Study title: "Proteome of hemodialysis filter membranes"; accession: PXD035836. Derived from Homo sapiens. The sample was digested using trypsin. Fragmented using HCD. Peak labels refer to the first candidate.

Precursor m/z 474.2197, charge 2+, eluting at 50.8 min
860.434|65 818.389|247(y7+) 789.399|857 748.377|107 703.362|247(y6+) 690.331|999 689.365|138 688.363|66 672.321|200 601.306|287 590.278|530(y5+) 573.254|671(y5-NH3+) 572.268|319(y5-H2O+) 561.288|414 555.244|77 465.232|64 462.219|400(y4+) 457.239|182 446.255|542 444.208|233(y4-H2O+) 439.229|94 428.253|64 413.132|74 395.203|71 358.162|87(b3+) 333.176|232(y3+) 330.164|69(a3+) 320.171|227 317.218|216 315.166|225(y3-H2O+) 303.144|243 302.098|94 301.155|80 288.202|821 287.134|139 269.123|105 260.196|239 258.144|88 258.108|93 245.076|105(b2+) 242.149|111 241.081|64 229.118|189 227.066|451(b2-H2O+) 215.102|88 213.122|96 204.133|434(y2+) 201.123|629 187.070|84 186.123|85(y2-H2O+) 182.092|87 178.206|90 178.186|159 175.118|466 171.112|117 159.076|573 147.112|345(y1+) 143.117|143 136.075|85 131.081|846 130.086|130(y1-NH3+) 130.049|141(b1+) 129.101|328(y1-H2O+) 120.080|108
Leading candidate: [+42.0106]-SDLQEEGK (0.99)
Mods: acetylation on the N-terminus; Chemical formula: C38H62N10O18; Error: +0.5 ppm; Explained intensity: 33%; Cleavages seen: 7 of 7; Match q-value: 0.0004; Taxon: Homo sapiens; Neutral mass: 946.425 Da; Order taken from the database: none